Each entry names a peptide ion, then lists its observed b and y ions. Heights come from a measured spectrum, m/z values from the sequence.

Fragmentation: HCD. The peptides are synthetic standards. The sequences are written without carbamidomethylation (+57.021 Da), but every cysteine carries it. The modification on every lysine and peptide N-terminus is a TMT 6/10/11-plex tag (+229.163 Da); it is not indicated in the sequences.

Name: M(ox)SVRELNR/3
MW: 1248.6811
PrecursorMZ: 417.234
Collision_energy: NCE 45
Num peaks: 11
175.119 100 y1
289.162 26 y2
344.198 5 y5++
360.207 1 b4++
377.206 10 b1
393.733 54 y6++
402.246 46 y3
437.249 25 y7++
464.238 6 b2
531.289 55 y4
873.490 2 y7

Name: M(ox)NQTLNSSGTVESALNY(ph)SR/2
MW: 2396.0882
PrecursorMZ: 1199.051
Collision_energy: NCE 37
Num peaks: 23
175.119 61 y1
262.151 24 y2
377.206 33 b1
491.249 15 b2
505.181 26 y3
619.224 39 y4
619.307 16 b3
720.355 24 b4
732.308 43 y5
803.345 37 y6
833.439 13 b5
890.377 100 y7
947.482 11 b6
1019.419 34 y8
1034.514 10 b7
1178.567 9 b9
1219.535 14 y10
1276.557 29 y11
1363.589 34 y12
1450.621 34 y13
1564.664 25 y14
1677.748 19 y15
1778.796 8 y16

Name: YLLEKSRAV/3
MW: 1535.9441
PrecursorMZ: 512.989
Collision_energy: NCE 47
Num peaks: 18
118.086 13 y1
189.123 12 y2
345.224 10 y3
393.234 100 b1
395.261 10 y5++
432.257 11 y4
459.782 2 y6++
506.318 80 b2
516.324 6 y7++
553.355 17 b5++
572.866 9 y8++
596.871 9 b6++
619.402 29 b3
748.444 18 b4
789.514 3 y5
918.557 5 y6
1031.641 6 y7
1144.725 4 y8

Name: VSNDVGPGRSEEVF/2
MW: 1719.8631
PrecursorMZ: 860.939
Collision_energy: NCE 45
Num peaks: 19
166.086 6 y1
265.155 2 y2
329.239 35 b1
416.271 14 b2
530.314 10 b3
556.307 3 b9++
645.341 100 b4
664.344 1 b11++
728.865 1 b12++
744.409 16 b5
766.373 4 y6
801.430 22 b6
823.394 2 y7
920.447 4 y8
955.505 2 b8
977.469 6 y9
1076.537 18 y10
1191.564 1 y11
1392.639 3 y13

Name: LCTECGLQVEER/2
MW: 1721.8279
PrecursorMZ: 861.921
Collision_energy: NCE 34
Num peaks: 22
175.119 100 y1
304.162 48 y2
343.254 33 b1
433.204 5 y3
503.285 17 b2
532.273 12 y4
604.333 8 b3
660.331 3 y5
733.375 21 b4
773.415 3 y6
830.437 10 y7
893.406 11 b5
950.427 22 b6
990.467 19 y8
1063.511 19 b7
1119.510 7 y9
1191.570 21 b8
1220.558 11 y10
1290.638 8 b9
1380.588 22 y11
1419.681 13 b10
1548.724 24 b11

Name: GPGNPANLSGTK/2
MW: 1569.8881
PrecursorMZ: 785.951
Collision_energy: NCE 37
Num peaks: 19
287.192 48 b1
376.276 39 y1
441.266 16 b3
477.323 13 y2
534.345 35 y3
555.309 100 b4
621.377 45 y4
642.859 3 y11++
652.362 10 b5
723.399 13 b6
734.461 19 y5
837.442 29 b7
848.504 16 y6
919.541 6 y7
950.526 13 b8
1016.594 39 y8
1037.558 6 b9
1195.627 3 b11
1284.711 6 y11

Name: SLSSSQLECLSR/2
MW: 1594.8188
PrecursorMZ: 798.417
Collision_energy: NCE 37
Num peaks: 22
175.119 72 y1
262.151 18 y2
317.202 98 b1
375.235 12 y3
430.286 45 b2
517.318 37 b3
535.266 68 y4
604.350 31 b4
664.308 14 y5
691.382 35 b5
777.392 23 y6
819.441 100 b6
905.451 11 y7
932.525 40 b7
992.483 21 y8
1061.568 58 b8
1079.515 27 y9
1166.547 50 y10
1221.598 21 b9
1279.631 34 y11
1334.682 4 b10
1421.714 28 b11

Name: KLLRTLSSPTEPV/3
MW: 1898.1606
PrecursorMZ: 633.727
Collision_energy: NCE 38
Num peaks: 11
118.086 4 y1
215.139 100 y2
485.352 2 b4++
535.876 2 b5++
587.428 3 b1
592.418 3 b6++
635.934 6 b7++
679.450 19 b8++
727.977 3 b9++
778.500 20 b10++
843.022 35 b11++

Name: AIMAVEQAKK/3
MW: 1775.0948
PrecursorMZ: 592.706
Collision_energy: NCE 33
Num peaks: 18
301.207 77 b1
367.270 22 y2++
376.276 74 y1
402.789 17 y3++
414.291 60 b2
466.818 91 y4++
531.340 37 y5++
545.332 35 b3
580.874 32 y6++
616.392 100 y7++
681.913 95 y8++
700.920 38 b9++
715.437 32 b5
733.534 8 y2
738.455 84 y9++
804.571 14 y3
844.480 36 b6
932.629 10 y4

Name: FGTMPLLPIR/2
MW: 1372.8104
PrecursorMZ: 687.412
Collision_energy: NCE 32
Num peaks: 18
175.119 91 y1
288.203 2 y2
377.239 50 b1
385.256 38 y3
434.260 17 b2
498.340 8 y4
535.308 35 b3
611.424 3 y5
666.348 88 b4
708.477 56 y6
763.401 6 b5
839.517 19 y7
876.485 78 b6
940.565 11 y8
989.569 100 b7
997.586 60 y9
1086.622 4 b8
1199.706 23 b9

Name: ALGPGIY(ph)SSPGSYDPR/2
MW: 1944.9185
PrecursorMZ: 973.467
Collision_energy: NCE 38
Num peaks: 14
175.119 14 y1
272.172 100 y2
301.207 21 b1
414.291 13 b2
471.313 12 b3
625.387 5 b5
738.471 5 b6
791.368 3 y7
878.400 1 y8
981.501 2 b7
1068.533 1 b8
1208.462 1 y10
1532.642 1 y14
1674.761 3 b14

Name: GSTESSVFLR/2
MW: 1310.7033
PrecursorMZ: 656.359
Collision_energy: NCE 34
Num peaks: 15
175.119 100 y1
287.192 13 b1
288.203 15 y2
374.224 9 b2
435.271 6 y3
475.271 8 b3
513.267 4 y9++
604.314 21 b4
691.346 8 b5
708.404 15 y6
778.378 30 b6
877.446 24 b7
938.494 3 y8
1024.515 11 b8
1025.526 49 y9

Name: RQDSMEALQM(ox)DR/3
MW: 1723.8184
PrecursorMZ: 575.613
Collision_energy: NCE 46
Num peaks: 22
175.119 67 y1
193.639 10 b1++
257.669 8 b2++
290.146 13 y2
315.182 100 b3++
358.698 21 b4++
386.271 13 b1
424.218 12 b5++
437.181 2 y3
488.740 69 b6++
514.330 2 b2
524.258 39 b7++
565.240 2 y4
580.800 8 b8++
629.357 11 b3
644.829 2 b9++
678.324 1 y5
716.389 5 b4
847.429 5 b5
976.472 19 b6
1047.509 10 b7
1160.593 1 b8

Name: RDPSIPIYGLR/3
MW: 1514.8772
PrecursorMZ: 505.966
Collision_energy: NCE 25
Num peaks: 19
175.119 11 y1
251.153 100 b2++
343.195 12 b4++
345.224 2 y3
359.716 30 y6++
399.737 26 b5++
448.264 6 b6++
501.298 6 b2
504.806 7 b7++
508.288 14 y4
586.337 5 b8++
614.848 14 b9++
621.372 6 y5
671.390 10 b10++
685.383 2 b4
718.425 40 y6
798.467 13 b5
831.509 3 y7
1015.594 40 y9